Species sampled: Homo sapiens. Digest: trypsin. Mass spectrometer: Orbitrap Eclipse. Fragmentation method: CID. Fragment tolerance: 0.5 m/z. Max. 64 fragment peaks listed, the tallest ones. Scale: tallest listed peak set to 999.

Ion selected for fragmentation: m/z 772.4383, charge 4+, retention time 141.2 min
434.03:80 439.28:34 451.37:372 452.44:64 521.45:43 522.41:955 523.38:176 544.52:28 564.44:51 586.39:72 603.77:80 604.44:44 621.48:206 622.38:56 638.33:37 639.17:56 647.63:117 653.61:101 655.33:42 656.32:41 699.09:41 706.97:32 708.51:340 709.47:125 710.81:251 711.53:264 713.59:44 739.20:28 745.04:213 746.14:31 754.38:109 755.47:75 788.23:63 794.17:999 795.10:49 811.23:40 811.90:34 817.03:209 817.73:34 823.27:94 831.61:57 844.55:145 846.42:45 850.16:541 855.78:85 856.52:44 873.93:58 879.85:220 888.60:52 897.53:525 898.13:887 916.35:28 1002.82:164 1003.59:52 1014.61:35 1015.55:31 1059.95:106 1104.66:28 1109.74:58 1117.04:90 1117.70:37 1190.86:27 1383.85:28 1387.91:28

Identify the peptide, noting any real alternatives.
[TMTpro]-EK[TMTpro]PQDVDLPYPLNNFSVAK[TMTpro], 0.99

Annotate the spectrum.
y1+ 451.37
y2+ 522.41
y3+ 621.48
y4+ 708.51
y9++ 647.63
b2++ 434.03
b5++ 603.77
b6++ 653.61
b7++ 710.81
b10++ 897.53
b12++ 1002.82
b13++ 1059.95
b14++ 1117.04
y1+ M+1 452.44
y2+ M+1 523.38
y3+ M+1 622.38
y4+ M+1 709.47

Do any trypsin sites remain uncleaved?
The peptide contains none.